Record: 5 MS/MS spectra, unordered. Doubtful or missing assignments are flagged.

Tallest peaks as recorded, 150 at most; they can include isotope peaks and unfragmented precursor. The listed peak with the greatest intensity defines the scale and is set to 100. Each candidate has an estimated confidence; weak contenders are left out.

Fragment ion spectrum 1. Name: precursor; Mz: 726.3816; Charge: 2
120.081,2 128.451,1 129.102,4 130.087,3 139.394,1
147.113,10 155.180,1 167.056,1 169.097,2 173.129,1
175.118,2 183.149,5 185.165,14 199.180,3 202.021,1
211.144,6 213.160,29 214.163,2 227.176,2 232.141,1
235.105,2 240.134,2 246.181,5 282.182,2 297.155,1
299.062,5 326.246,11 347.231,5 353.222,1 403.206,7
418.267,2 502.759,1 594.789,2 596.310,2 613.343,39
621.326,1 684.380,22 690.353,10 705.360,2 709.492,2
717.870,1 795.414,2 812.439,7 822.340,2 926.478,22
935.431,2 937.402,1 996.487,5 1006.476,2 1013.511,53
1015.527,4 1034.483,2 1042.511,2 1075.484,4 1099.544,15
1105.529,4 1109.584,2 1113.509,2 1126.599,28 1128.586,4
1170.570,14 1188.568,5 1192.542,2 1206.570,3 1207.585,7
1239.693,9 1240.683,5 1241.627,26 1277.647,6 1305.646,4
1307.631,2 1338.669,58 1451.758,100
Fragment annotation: 147.113 -> y1 +K; 246.181 -> y2 +V; 347.231 -> y3 +T; 418.267 -> y4 +A; 1042.511 -> y10; 1099.544 -> y11 +G; 1170.570 -> y12 +A; 1241.627 -> y13 +A; 1338.669 -> y14 +P; 211.144 -> b2 +LP; 282.182 -> b3 +A; 353.222 -> b4 +A; 822.340 -> b9; 935.431 -> b10 +I; 1034.483 -> b11 +V; 1105.529 -> b12 +A; 1206.570 -> b13 +T; 1305.646 -> b14 +V; 129.102 -> y1-H2O; 130.087 -> y1-NH3; 1188.568 -> b13-H2O; 183.149 -> a2; 1277.647 -> a14; 717.870 -> prec-NH3++; 1451.758 -> prec; 240.134 -> int(PAA); 297.155 -> int(PAAG)
Candidate: LPAAGSGDMIVATVK + a sodium ion in place of a proton (+21.982 Da) (site open) - 0.90

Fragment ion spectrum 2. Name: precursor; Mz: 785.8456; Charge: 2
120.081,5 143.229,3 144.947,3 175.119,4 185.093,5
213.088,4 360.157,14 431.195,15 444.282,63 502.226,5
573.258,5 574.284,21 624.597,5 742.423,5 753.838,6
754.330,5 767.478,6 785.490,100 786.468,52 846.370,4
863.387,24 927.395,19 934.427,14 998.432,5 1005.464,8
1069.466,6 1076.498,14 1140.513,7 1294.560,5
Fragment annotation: 175.119 -> y1 +R; 927.395 -> y7; 998.432 -> y8 +A; 1069.466 -> y9 +A; 1140.513 -> y10 +A; 213.088 -> b2 +DP; 360.157 -> b3 +F; 431.195 -> b4 +A; 502.226 -> b5 +A; 573.258 -> b6 +A; 185.093 -> a2; 120.081 -> immonium F
Candidate: DPFAAAAPM[Dioxidation]YAEER - 0.85
Formula: C68H99N17O24S
Monoisotopic mass: 1569.6770 Da

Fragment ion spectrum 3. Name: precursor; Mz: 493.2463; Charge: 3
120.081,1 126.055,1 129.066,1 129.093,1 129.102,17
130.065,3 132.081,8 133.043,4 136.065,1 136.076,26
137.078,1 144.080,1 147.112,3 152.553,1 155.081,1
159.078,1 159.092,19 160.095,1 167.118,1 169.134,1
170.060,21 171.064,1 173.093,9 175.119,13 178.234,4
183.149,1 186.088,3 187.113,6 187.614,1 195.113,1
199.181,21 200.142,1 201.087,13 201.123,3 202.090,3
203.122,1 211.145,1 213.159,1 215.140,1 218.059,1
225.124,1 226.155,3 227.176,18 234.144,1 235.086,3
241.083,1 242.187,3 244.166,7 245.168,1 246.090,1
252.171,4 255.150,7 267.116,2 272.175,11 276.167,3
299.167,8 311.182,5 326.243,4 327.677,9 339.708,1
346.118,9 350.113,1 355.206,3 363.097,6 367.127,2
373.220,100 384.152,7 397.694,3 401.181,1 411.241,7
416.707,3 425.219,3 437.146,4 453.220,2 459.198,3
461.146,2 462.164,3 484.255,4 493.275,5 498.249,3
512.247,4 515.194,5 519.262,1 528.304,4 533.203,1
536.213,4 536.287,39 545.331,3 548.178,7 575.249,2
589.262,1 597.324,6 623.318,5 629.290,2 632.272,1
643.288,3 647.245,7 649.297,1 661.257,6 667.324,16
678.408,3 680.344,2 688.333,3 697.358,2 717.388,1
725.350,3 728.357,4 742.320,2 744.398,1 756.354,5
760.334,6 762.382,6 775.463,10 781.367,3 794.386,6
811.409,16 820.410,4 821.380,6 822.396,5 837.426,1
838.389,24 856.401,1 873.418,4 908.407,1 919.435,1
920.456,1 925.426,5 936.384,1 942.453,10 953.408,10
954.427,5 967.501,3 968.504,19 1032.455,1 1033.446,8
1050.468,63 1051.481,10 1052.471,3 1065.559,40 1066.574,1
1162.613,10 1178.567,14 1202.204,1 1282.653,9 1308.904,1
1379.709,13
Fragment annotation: 175.119 -> y1 +R; 276.167 -> y2 +T; 373.220 -> y3 +P; 187.113 -> y3++; 536.287 -> y4 +Y; 667.324 -> y5 +M; 781.367 -> y6 +N; 838.389 -> y7 +G; 953.408 -> y8 +N[Deamidated]; 1050.468 -> y9 +P; 1178.567 -> y10 +K; 811.409 -> b7; 942.453 -> b8 +M; 355.206 -> y3-H2O; 936.384 -> y8-NH3; 1032.455 -> y9-H2O; 1033.446 -> y9-NH3; 411.241 -> b3-NH3; 623.318 -> b5-NH3; 680.344 -> b6-NH3; 794.386 -> b7-NH3; 397.694 -> b7-NH3++; 925.426 -> b8-NH3; 272.175 -> a2; 226.155 -> int(KP); 242.187 -> int(LK); 246.090 -> int(NM); 384.152 -> int(PN[Deamidated]GN); 515.194 -> int(PN[Deamidated]GNM); 136.076 -> immonium Y; 159.092 -> immonium W; 137.078 -> immonium Y iso1; 160.095 -> immonium W iso1; 187.614 -> y3++ iso1
Candidate: WLKPN[Deamidated]GNMYPTR - 0.98
Formula: C67H100N18O18S
Monoisotopic mass: 1476.7184 Da

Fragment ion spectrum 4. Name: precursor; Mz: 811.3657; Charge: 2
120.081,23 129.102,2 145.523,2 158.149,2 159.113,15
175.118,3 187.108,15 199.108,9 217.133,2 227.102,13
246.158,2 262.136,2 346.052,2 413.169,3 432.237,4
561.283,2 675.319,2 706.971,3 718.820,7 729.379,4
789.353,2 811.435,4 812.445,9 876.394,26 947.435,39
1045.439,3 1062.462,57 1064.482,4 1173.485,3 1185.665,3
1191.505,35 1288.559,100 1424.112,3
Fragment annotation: 175.118 -> y1 +R; 246.158 -> y2 +A; 432.237 -> y3 +W; 561.283 -> y4 +E; 675.319 -> y5 +N; 789.353 -> y6 +N; 876.394 -> y7 +S; 947.435 -> y8 +A; 1062.462 -> y9 +N[Deamidated]; 1191.505 -> y10 +E; 1288.559 -> y11 +P; 187.108 -> b2 +SV; 1045.439 -> y9-NH3; 1173.485 -> b11-NH3; 159.113 -> a2; 199.108 -> int(PE-CO); 227.102 -> int(PE); 413.169 -> int(PEN[Deamidated]A); 120.081 -> immonium F
Candidate: SVFPEN[Deamidated]ASNNEWAR - 0.99
Formula: C70H100N20O25
Monoisotopic mass: 1620.7168 Da

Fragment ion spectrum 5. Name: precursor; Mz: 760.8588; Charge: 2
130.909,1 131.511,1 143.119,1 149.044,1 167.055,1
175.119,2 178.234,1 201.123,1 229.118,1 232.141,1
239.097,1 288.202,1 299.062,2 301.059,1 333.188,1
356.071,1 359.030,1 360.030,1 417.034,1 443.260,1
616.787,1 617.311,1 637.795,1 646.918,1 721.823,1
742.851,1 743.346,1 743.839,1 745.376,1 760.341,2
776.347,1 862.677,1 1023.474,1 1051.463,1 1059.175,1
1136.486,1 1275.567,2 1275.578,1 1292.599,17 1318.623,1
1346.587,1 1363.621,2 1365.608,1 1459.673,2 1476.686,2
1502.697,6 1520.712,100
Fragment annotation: 175.119 -> y1 +R; 232.141 -> y2 +G; 333.188 -> y3 +T; 617.311 -> y5 +FH; 745.376 -> y6 +Q; 1292.599 -> y11; 229.118 -> b2 +VE; 776.347 -> b7; 1051.463 -> b9 +QF; 1346.587 -> b12 +HTG; 1275.567 -> y11-NH3; 637.795 -> y11-H2O++; 201.123 -> a2; 1023.474 -> a9; 1520.712 -> prec
Candidate: VEGPLEEQFHTGR with a sodium ion in place of a proton (+21.982 Da); the site is not settled - 0.40

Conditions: Organisms in this study: Spodoptera frugiperda and Trichoplusia ni. Proteins were cut into peptides with trypsin. Where isotope peaks gave a fragment's charge, it was converted to its singly charged m/z.